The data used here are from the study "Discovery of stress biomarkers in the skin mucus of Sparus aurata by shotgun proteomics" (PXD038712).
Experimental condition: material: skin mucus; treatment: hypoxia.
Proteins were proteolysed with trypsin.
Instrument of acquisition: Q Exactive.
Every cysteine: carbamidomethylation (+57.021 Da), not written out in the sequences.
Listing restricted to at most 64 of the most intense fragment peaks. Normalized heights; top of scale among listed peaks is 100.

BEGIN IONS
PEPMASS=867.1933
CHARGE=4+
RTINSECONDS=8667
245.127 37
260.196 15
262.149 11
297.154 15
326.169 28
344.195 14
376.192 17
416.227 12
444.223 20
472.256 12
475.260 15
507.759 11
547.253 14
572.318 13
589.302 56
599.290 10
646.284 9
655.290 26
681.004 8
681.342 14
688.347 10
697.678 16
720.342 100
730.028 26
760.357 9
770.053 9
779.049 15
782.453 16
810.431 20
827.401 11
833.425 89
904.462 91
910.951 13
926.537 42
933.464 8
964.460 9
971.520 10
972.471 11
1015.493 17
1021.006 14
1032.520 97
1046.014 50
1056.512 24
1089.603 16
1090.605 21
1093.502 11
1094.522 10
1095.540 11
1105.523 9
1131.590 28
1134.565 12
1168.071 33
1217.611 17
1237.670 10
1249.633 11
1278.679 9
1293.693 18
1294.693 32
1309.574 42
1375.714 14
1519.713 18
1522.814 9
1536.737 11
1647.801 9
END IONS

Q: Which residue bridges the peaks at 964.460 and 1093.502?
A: The step is 129.042; glutamate (E) has residue mass 129.043 and matches it.

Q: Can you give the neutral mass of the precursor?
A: 3464.744 Da, where the mass equals 4 times (m/z − 1.00728).

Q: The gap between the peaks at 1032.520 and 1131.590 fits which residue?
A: The gap is 99.070, which matches valine (V), residue mass 99.068.

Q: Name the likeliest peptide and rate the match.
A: YVAHQVEHESEPLKPGAAFPFVQALMNVNSR (very high)

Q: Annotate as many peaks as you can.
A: {"245.127": "b2-H2O", "262.149": "y2", "297.154": "PGAA internal", "344.195": "PFV internal", "376.192": "y3", "444.223": "y8-NH3²⁺", "472.256": "PFVQ internal", "475.260": "y4", "507.759": "y9-H2O²⁺", "547.253": "b9²⁺", "589.302": "y5", "599.290": "b5", "646.284": "b11-H2O²⁺", "655.290": "b11²⁺", "697.678": "b19³⁺", "720.342": "y6", "730.028": "b20³⁺", "760.357": "b13²⁺", "779.049": "b21³⁺", "827.401": "b7", "833.425": "y7", "904.462": "y8", "964.460": "b8", "972.471": "b18²⁺", "1015.493": "y9-NH3", "1032.520": "y9", "1046.014": "b19²⁺", "1093.502": "b9", "1131.590": "y10", "1168.071": "b21²⁺", "1217.611": "b22²⁺", "1309.574": "b11", "1375.714": "y12", "1519.713": "b13", "1647.801": "b14"}

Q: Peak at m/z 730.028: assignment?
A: m/z 730.028 corresponds to b20³⁺, i.e. the first 20 residues (YVAHQVEHESEPLKPGAAFP), charge 3+.

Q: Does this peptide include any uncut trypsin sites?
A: No.

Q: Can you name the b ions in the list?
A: b5, b7, b8, b9, b11, b13, b14, b18, b19, b20, b21 and b22.